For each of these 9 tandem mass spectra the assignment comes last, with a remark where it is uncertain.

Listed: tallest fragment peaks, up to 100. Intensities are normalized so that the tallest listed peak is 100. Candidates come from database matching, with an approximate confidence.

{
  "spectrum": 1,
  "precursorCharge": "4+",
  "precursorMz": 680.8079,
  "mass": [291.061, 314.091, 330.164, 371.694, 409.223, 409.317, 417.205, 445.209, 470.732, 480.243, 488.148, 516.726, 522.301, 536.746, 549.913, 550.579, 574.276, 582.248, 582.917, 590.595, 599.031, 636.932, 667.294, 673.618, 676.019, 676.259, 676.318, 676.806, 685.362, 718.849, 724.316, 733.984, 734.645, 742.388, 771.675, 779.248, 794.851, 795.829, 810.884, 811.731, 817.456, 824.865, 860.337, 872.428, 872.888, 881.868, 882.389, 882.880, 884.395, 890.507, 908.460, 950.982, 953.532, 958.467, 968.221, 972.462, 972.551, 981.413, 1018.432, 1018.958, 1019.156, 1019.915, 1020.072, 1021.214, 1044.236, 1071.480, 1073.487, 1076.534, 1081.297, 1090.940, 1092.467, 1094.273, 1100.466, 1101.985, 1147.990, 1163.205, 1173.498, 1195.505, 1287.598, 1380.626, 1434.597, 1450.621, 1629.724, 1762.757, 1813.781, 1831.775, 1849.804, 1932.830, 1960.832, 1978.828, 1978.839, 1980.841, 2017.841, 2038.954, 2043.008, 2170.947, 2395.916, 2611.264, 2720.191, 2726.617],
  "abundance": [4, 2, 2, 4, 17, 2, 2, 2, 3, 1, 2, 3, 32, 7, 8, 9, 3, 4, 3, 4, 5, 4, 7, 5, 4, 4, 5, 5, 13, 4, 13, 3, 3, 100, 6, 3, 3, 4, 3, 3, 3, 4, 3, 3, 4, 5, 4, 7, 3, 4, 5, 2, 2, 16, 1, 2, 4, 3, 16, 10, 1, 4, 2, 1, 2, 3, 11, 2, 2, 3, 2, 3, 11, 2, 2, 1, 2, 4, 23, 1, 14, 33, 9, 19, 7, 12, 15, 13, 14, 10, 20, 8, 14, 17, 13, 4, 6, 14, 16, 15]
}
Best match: EHWHHDPFEAFK(+86.04)DSEGYIYAR (tentative)
Peak identities:
| m/z | ion |
|---|---|
| 330.16 | internal-K(+86.04)D |
| 371.69 | y6++ |
| 409.22 | y3 |
| 445.21 | internal-PFEA |
| 470.73 | y8-H2O++ |
| 522.30 | y4 |
| 549.91 | b12+++ |
| 676.32 | precursor-H2O++++ |
| 685.36 | y5 |
| 742.39 | y6 |
| 872.89 | b13-H2O++ |
| 881.87 | b13++ |
| 958.47 | y8 |
| 981.41 | b15-NH3++ |
| 1018.43 | b16++ |
| 1073.49 | y9 |
| 1090.94 | b17-H2O++ |
| 1147.99 | b18-NH3++ |
| 1287.60 | y10 |
| 1629.72 | b12-H2O |
| 1762.76 | b13 |
| 1831.78 | b14-H2O |
| 1849.80 | b14 |
| 1960.83 | b15-H2O |
| 1978.84 | b15 |
| 2017.84 | b16-H2O |

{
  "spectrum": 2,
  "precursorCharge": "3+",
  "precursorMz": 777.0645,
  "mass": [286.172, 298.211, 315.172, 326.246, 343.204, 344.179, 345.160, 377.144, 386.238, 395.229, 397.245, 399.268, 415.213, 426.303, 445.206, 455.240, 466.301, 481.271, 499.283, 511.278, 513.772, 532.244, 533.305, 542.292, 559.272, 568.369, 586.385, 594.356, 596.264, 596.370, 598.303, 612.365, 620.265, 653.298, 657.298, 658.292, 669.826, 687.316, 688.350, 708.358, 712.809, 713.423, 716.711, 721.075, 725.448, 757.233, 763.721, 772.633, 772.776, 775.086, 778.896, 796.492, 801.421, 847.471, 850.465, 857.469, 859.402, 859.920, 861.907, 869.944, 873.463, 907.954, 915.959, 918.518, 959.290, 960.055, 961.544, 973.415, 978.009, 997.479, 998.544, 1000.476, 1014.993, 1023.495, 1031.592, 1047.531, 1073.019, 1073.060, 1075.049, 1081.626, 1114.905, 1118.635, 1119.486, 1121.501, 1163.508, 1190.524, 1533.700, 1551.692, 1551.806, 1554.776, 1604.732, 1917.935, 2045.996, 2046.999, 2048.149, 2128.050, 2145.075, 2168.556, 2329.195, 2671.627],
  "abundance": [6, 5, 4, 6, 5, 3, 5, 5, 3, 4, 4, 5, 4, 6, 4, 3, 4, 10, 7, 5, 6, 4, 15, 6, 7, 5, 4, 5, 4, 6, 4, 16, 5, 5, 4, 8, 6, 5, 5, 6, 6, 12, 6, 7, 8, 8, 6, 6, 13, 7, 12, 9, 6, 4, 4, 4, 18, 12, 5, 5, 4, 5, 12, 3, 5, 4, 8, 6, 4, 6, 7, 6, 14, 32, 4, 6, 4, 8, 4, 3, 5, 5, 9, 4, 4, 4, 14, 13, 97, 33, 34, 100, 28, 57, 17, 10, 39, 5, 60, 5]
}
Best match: ALVQSLLAK(+86.04)EAFDEVDMAHR (good)
Molecular formula: C102H165N27O33S
Precursor mass error: -2.9 ppm
Share of listed intensity explained: 42%
Bonds covered: 10 of 19
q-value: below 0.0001
Source protein: ADP-ribosylhydrolase ARH3 (Adprs, Q8CG72)
Organism: Mus musculus
Residues the ladder does not order: A1-L2, K9-E10, F12-E14, V15-R20
Peak identities:
| m/z | ion |
|---|---|
| 298.21 | internal-LLA |
| 395.23 | b4-NH3 |
| 481.27 | b5-H2O |
| 499.28 | b5 |
| 594.36 | b6-H2O |
| 612.37 | b6 |
| 725.45 | b7 |
| 796.49 | b8 |
| 801.42 | b14++ |
| 859.40 | y14++ |
| 915.96 | y15++ |
| 1014.99 | y17-NH3++ |
| 1023.50 | y17++ |
| 1073.02 | y18++ |
| 1119.49 | y9 |
| 1190.52 | y10 |
| 1533.70 | y12 |
| 1604.73 | y13 |
| 1917.94 | y16 |
| 2046.00 | y17 |
| 2047.00 | y17 13C |
| 2128.05 | y18-NH3 |
| 2145.08 | y18 |

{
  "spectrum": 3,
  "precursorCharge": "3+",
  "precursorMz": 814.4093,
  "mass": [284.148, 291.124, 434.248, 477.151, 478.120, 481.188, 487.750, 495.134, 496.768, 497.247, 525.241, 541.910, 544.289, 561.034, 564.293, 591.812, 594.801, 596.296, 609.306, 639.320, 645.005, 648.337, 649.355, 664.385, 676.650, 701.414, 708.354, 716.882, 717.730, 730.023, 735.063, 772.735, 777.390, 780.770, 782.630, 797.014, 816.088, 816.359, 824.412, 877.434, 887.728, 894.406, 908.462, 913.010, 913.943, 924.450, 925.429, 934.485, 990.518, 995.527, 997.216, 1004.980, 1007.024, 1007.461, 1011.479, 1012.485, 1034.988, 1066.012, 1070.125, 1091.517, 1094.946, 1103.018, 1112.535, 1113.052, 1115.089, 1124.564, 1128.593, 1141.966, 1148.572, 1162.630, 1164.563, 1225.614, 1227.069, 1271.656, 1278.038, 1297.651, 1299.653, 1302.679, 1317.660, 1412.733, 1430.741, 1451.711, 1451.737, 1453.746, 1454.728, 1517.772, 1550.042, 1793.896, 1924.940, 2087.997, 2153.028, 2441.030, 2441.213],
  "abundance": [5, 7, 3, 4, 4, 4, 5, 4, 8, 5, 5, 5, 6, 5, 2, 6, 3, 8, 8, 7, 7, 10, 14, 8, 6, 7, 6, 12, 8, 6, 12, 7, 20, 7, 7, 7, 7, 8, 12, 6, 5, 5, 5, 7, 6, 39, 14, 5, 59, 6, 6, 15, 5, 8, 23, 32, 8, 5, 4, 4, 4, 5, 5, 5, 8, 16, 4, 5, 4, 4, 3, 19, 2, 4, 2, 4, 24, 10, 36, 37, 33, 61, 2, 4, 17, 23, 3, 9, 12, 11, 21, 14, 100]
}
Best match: FK(+86.04)KEEEIPETISFEMLDAAK (tentative); else FKK(+86.04)EEEIPETISFEMLDAAK (tentative)
Same sequence; the site is what is uncertain.
Peak identities (best match):
| m/z | ion |
|---|---|
| 497.25 | y9-H2O++ |
| 544.29 | b8++ |
| 648.34 | y6 |
| 777.39 | y7 |
| 824.41 | b13-NH3++ |
| 877.43 | b6 |
| 924.45 | y8 |
| 990.52 | b7 |
| 1011.48 | y9 |
| 1112.54 | b18++ |
| 1124.56 | y10 |
| 1225.61 | y11 |
| 1299.65 | b10-H2O |
| 1317.66 | b10 |
| 1412.73 | b11-H2O |
| 1430.74 | b11 |
| 1451.71 | y13 |
| 1517.77 | b12 |
| 1793.90 | b14 |
| 1924.94 | b15 |
| 2153.03 | b17 |
| 2441.21 | precursor |

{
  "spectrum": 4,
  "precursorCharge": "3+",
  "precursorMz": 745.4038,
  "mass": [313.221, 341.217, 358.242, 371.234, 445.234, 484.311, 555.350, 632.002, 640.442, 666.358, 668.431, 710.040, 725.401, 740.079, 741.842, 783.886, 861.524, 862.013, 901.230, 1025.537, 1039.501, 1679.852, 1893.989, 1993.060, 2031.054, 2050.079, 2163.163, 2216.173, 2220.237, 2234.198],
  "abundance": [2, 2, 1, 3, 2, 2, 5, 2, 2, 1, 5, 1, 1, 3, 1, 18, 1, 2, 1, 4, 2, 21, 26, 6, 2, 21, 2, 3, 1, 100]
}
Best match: ALGVK(+86.04)LPETSLFETEETRK (tentative)
Peak identities:
| m/z | ion |
|---|---|
| 313.22 | a4 |
| 341.22 | b4 |
| 484.31 | internal-LGVK(+86.04) |
| 555.35 | b5 |
| 640.44 | a6 |
| 668.43 | b6 |
| 783.89 | y13++ |
| 1025.54 | y17++ |
| 1039.50 | y8 |
| 1679.85 | y14 |
| 1893.99 | y15 |
| 1993.06 | y16 |
| 2050.08 | y17 |
| 2163.16 | y18 |
| 2234.20 | precursor |

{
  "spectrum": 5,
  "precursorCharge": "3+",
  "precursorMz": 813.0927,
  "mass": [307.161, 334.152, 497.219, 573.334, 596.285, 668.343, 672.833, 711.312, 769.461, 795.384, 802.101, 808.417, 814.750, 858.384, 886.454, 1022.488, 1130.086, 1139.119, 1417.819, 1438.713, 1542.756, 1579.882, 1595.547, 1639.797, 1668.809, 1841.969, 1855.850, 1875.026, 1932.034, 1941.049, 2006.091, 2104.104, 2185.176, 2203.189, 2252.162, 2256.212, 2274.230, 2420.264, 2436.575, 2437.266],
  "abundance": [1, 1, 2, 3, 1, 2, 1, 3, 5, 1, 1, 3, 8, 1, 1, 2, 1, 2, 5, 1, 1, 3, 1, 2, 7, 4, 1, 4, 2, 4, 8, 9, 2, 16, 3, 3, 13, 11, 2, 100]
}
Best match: WFYVDFGGVKPVGSEPVPK(+86.04)SR (speculative)
Peak identities:
| m/z | ion |
|---|---|
| 334.15 | b2 |
| 497.22 | b3 |
| 573.33 | y4 |
| 596.29 | b4 |
| 711.31 | b5 |
| 769.46 | y6 |
| 858.38 | b6 |
| 1579.88 | y15 |
| 1668.81 | b15 |
| 1841.97 | y17 |
| 1941.05 | y18 |
| 2104.10 | y19 |
| 2437.27 | precursor |

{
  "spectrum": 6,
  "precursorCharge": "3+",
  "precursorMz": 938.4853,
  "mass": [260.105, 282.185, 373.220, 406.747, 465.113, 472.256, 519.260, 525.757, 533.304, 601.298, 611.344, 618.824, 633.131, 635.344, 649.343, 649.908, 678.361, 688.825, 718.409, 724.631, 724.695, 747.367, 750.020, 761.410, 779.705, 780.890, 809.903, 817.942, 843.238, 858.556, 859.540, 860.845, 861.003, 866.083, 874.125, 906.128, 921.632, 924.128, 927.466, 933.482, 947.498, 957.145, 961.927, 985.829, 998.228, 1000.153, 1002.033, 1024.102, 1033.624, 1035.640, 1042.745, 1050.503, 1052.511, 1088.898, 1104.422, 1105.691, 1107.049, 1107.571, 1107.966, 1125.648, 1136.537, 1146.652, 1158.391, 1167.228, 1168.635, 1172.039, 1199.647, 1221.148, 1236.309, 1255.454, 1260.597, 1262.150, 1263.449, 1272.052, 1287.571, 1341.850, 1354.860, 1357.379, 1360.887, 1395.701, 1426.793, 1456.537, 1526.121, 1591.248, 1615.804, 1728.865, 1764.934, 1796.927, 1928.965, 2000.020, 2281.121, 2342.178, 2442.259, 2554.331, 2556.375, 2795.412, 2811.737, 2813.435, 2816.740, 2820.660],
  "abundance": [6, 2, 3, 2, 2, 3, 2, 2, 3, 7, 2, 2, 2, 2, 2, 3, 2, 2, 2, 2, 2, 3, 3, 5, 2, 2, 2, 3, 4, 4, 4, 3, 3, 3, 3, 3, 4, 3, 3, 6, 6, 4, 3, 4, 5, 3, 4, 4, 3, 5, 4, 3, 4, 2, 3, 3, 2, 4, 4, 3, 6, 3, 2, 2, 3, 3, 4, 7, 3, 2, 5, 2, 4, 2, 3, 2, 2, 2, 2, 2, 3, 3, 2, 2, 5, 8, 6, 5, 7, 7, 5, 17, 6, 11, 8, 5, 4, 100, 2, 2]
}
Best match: VC(+57.02)LVEK(+86.04)AAQIGAHTLSGAC(+57.02)LDPAAFK (tentative)
Peak identities:
| m/z | ion |
|---|---|
| 260.11 | b2 |
| 472.26 | b4 |
| 533.30 | y5 |
| 601.30 | b5 |
| 761.41 | y7 |
| 1136.54 | y11 |
| 1615.80 | y16 |
| 1728.87 | y17 |
| 1764.93 | b16 |
| 2281.12 | b21 |
| 2342.18 | y22 |
| 2554.33 | y24 |
| 2813.44 | precursor |

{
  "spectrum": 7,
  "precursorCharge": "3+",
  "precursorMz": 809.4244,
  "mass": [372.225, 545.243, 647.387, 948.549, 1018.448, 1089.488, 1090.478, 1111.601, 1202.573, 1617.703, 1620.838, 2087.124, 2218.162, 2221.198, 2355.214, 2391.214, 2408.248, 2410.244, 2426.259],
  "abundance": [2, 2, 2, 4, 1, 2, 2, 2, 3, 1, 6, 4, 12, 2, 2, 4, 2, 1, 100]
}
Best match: AHMGMFTELAILYSK(+86.04)FKPQK (good)
Molecular formula: C113H176N26O29S2
Precursor mass error: -1.0 ppm
Share of listed intensity explained: 88%
Bonds covered: 10 of 19
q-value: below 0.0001
Residues the ladder does not order: G4-L9, S14-K15, F16-K17, P18-K20
Peak identities:
| m/z | ion |
|---|---|
| 372.23 | y3 |
| 545.24 | b10++ |
| 647.39 | y5 |
| 948.55 | y7 |
| 1018.45 | b9 |
| 1089.49 | b10 |
| 1111.60 | y8 |
| 1202.57 | b11 |
| 2087.12 | y17 |
| 2218.16 | y18 |
| 2355.21 | y19 |
| 2426.26 | precursor |

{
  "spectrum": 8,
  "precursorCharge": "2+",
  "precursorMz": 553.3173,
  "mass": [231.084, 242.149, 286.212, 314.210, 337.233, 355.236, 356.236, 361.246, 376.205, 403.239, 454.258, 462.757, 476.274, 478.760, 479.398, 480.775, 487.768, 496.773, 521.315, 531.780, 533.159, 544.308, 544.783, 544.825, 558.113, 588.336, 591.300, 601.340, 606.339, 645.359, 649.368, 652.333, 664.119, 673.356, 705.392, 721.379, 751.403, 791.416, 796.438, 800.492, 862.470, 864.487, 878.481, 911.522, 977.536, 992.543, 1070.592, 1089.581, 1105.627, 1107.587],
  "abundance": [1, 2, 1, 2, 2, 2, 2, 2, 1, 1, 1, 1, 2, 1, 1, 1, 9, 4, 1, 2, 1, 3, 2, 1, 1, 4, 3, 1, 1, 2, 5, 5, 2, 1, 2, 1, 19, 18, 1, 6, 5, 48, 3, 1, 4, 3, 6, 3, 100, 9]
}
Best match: LQLVM(+15.99)KSGK(+86.04) (tentative); else LQLVM(+15.99)K(+86.04)SGK (speculative)
Same sequence; the site is what is uncertain.
Source protein: Large ribosomal subunit protein eL30 (Rpl30, P62889)
Organism: Mus musculus
Peak identities (best match):
| m/z | ion |
|---|---|
| 242.15 | b2 |
| 355.24 | b3 |
| 376.21 | y6++ |
| 487.77 | y8-H2O++ |
| 496.77 | y8++ |
| 521.32 | precursor-CH4SO++ |
| 544.31 | precursor-H2O++ |
| 588.34 | y5-CH4SO |
| 601.34 | b5 |
| 652.33 | y5 |
| 751.40 | y6 |
| 800.49 | y7-CH4SO |
| 864.49 | y7 |
| 992.54 | y8 |
| 1105.63 | precursor |

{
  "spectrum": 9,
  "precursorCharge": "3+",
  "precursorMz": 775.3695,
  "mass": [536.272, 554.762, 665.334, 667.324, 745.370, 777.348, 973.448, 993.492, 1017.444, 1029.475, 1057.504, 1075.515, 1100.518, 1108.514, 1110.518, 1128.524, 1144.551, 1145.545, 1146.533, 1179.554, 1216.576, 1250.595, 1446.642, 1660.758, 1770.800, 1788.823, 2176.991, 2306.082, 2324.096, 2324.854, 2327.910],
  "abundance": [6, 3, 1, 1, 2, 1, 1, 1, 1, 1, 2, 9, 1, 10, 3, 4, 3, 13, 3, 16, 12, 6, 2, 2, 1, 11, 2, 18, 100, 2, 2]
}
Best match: KLGEMWNNTAADDK(+86.04)QPYEK (good)
Molecular formula: C101H154N26O35S
Precursor mass error: +3.3 ppm
Share of listed intensity explained: 79%
Bonds covered: 9 of 18
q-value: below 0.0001
Source protein: High mobility group protein B1 (Hmgb1, P63158)
Organism: Mus musculus
Residues the ladder does not order: K1-W6, P16-K19
Peak identities:
| m/z | ion |
|---|---|
| 536.27 | y4 |
| 554.76 | y8++ |
| 667.32 | y11-H2O++ |
| 745.37 | b6 |
| 973.45 | b8 |
| 993.49 | y7 |
| 1108.51 | y8 |
| 1128.52 | b10-NH3 |
| 1145.55 | b10 |
| 1179.55 | y9 |
| 1216.58 | b11 |
| 1250.60 | y10 |
| 1446.64 | b13 |
| 1660.76 | b14 |
| 1770.80 | b15-H2O |
| 1788.82 | b15 |
| 2324.10 | precursor |

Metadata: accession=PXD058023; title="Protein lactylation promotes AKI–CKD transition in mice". The sample analysed here came from Mus musculus. Kidney tissue ground in liquid nitrogen and lysed in 8 M urea with deacetylase inhibitors (NAM, TSA). Proteins reduced with DTT, alkylated with iodoacetamide and digested with trypsin. Lactyl-lysine peptides enriched, analysed by LC-MS/MS on a timsTOF Pro. Peptides were generated by digestion with trypsin. Instrument of acquisition: timsTOF Pro. The peak lists were processed by MaxQuant, which moves fragments of known charge to their 1+ m/z.